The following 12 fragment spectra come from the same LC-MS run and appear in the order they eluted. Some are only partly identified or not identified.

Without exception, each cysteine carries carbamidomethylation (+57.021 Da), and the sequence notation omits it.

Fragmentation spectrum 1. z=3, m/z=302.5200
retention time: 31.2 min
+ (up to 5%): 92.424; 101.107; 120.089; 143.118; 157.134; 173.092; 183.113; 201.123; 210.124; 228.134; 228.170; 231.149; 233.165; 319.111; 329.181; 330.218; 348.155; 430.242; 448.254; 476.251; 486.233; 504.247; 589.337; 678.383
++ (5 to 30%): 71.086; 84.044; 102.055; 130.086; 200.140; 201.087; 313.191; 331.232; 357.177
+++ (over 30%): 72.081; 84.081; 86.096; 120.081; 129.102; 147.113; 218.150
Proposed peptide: VKAEFLAK [very likely]
Peaks accounted for:
ion	m/z
y1+	147.113
y2+	218.150
y3+	331.232
y6+	678.383
b2+	228.170
y1-H2O+	129.102
y1-NH3+	130.086
y2-H2O+	200.140
y2-NH3+	201.123
y5-H2O+	589.337
internal AE-CO	173.092
internal AE	201.087
internal KAE	329.181
internal AEF	348.155
internal KAEF	476.251
Imm-V	72.081
Imm-E-H2O	84.044
Imm-K-NH3	84.081
Imm-L/I	86.096
Imm-K	101.107
Imm-E	102.055
Imm-F	120.081

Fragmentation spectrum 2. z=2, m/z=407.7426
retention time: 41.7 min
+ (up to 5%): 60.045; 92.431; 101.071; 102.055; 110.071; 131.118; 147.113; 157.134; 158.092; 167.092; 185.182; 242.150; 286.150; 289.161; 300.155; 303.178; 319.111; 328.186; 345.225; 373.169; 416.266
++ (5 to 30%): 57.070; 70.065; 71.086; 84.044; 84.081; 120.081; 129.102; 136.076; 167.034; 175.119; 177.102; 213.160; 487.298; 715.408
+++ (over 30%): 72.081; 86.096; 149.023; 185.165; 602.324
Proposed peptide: VLDAIQR [very likely]
Peaks accounted for:
ion	m/z
y1+	175.119
y2+	303.178
y3+	416.266
y4+	487.298
y5+	602.324
y6+	715.408
b2+	213.160
b3+	328.186
y1-NH3+	158.092
y2-NH3+	286.150
a2+	185.165
internal IQ	242.150
internal LDA	300.155
Imm-V	72.081
Imm-Q-NH3	84.044
Imm-L/I	86.096
Imm-Q	101.071

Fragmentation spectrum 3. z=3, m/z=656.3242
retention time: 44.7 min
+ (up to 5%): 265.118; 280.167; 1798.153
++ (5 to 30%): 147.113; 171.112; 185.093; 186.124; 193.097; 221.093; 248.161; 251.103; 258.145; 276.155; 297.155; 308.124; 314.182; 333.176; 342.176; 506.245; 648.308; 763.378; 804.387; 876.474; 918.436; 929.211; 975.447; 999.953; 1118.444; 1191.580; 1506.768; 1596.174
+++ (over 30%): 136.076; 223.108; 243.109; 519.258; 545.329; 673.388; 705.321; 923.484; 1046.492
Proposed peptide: IGYEQGKGEELKETEEK [very likely]
Peaks accounted for:
ion	m/z
y1+	147.113
y2+	276.155
y4+	506.245
y6+	763.378
y7+	876.474
y10+	1191.580
b2+	171.112
b6+	648.308
y2-H2O+	258.145
y16-H2O++	918.436
Imm-Y	136.076

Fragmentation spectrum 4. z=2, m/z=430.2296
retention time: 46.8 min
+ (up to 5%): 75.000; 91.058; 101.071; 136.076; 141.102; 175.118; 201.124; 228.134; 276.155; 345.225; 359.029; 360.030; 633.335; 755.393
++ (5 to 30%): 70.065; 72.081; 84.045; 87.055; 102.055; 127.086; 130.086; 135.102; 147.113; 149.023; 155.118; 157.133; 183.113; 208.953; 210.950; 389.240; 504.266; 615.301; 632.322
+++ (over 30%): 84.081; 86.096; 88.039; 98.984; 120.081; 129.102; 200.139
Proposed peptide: NLQDLEK [very likely]
Peaks accounted for:
ion	m/z
y1+	147.113
y2+	276.155
y3+	389.240
y4+	504.266
y5+	632.322
b2+	228.134
y1-H2O+	129.102
y1-NH3+	130.086
y5-NH3+	615.301
a1+	87.055
a2+	200.139
Imm-E-H2O	84.045
Imm-K-NH3	84.081
Imm-L/I	86.096
Imm-D	88.039
Imm-Q	101.071
Imm-E	102.055

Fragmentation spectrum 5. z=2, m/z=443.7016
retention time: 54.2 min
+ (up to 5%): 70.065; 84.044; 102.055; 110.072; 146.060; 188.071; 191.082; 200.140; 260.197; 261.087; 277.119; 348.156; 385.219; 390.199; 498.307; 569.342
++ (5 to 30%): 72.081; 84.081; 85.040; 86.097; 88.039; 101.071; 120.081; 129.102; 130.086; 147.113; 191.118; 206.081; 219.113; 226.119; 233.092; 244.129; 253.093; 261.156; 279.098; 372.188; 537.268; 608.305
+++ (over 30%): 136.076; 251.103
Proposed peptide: DYAFENK [very likely]
Peaks accounted for:
ion	m/z
y1+	147.113
y2+	261.156
y3+	390.199
y4+	537.268
y5+	608.305
b2+	279.098
y1-H2O+	129.102
y1-NH3+	130.086
y2-NH3+	244.129
y3-H2O+	372.188
b2-H2O+	261.087
a1+	88.039
a2+	251.103
internal AF-CO	191.118
internal AF	219.113
internal FE	277.119
internal AFE	348.156
Imm-E-H2O	84.044
Imm-K-NH3	84.081
Imm-E	102.055
Imm-F	120.081
Imm-Y	136.076

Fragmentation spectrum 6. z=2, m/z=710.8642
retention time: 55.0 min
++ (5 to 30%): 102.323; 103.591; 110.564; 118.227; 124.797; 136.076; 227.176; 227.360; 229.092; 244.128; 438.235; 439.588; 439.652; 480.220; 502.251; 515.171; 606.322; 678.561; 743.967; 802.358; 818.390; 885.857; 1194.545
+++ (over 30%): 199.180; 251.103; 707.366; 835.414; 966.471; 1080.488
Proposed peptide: ILNNMQTTTSAAR [very likely]
Peaks accounted for:
ion	m/z
y6+	606.322
y7+	707.366
y8+	835.414
y9+	966.471
y11+	1194.545
b2+	227.176
y8-NH3+	818.390
b4-NH3+	438.235
a2+	199.180
internal NN	229.092

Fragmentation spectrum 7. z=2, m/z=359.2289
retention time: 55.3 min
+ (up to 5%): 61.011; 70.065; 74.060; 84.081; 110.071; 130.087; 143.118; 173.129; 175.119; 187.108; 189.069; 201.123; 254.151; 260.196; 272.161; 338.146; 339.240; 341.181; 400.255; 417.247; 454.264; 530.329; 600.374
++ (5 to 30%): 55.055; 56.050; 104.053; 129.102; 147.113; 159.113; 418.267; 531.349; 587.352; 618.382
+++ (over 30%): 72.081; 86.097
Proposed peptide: VSLGTIK [very likely]
Peaks accounted for:
ion	m/z
y1+	147.113
y2+	260.196
y4+	418.267
y5+	531.349
y6+	618.382
b2+	187.108
y1-H2O+	129.102
y1-NH3+	130.087
y4-H2O+	400.255
y4-NH3++	201.123
y6-H2O+	600.374
a2+	159.113
internal LGT-H2O	254.151
internal LGT	272.161
Imm-V	72.081
Imm-T	74.060
Imm-K-NH3	84.081
Imm-L/I	86.097

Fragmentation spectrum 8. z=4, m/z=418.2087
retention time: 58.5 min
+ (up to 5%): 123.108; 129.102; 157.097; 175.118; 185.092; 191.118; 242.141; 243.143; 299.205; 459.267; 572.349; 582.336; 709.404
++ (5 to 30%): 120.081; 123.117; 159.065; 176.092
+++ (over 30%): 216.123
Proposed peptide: no reliable match

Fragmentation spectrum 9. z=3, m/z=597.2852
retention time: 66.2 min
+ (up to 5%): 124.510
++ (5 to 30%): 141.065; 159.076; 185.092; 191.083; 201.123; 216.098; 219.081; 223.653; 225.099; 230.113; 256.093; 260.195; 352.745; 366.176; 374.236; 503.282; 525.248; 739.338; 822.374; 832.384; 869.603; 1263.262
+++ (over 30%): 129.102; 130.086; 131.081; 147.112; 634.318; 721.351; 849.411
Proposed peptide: GTDIHSQTTQSMENIK [near certain]
Peaks accounted for:
ion	m/z
y1+	147.112
y2+	260.195
y3+	374.236
y4+	503.282
y5+	634.318
y6+	721.351
y7+	849.411
b2+	159.076
b7+	739.338
b15++	822.374
y1-H2O+	129.102
y1-NH3+	130.086
y7-NH3+	832.384
b2-H2O+	141.065
b3-H2O+	256.093
a2+	131.081
internal SM-CO	191.083
internal SQ	216.098
internal SM	219.081
internal HS	225.099
internal QT	230.113
internal DIH	366.176

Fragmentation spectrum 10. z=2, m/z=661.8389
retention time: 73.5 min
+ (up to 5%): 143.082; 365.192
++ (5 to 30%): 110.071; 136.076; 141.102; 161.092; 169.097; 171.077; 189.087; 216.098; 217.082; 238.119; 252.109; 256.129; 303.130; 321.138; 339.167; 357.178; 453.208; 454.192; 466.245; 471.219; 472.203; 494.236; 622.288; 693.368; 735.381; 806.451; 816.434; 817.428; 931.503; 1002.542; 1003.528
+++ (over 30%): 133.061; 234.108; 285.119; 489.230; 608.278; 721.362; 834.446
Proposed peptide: unknown

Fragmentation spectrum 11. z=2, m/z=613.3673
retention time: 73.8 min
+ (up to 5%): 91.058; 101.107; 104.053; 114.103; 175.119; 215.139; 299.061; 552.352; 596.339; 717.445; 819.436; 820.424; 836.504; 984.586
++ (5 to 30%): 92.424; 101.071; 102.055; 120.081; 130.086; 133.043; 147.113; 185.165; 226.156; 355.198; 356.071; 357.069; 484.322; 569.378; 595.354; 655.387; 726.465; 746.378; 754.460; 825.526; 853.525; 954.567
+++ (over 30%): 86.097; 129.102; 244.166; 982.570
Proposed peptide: RNASILVVEPK [very likely]
Peaks accounted for:
ion	m/z
y1+	147.113
y2+	244.166
b6+	655.387
b7+	754.460
b8+	853.525
b9+	982.570
y1-H2O+	129.102
y1-NH3+	130.086
y2-H2O+	226.156
y3-H2O+	355.198
b8-NH3+	836.504
a7+	726.465
a8+	825.526
a9+	954.567
Imm-L/I	86.097
Imm-K	101.107
Imm-E	102.055

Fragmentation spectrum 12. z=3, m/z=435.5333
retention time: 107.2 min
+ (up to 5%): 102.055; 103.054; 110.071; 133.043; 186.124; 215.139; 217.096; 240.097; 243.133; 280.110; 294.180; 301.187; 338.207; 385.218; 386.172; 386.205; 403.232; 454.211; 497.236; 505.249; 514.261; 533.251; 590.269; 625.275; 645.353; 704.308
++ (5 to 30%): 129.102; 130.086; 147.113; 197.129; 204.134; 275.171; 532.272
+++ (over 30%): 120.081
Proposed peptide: FNRDFGNCFK [very likely]
Peaks accounted for:
ion	m/z
y1+	147.113
y2+	294.180
y3+	454.211
y5+	625.275
b4+	533.251
y1-H2O+	129.102
y1-NH3+	130.086
a4+	505.249
Imm-F	120.081
Imm-C(cam)	133.043

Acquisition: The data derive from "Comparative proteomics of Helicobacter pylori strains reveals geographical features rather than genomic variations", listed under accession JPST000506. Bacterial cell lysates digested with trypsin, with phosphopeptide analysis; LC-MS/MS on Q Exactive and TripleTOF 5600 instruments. Sample conditions: organism: Helicobacter pylori. The proteins had been digested by trypsin.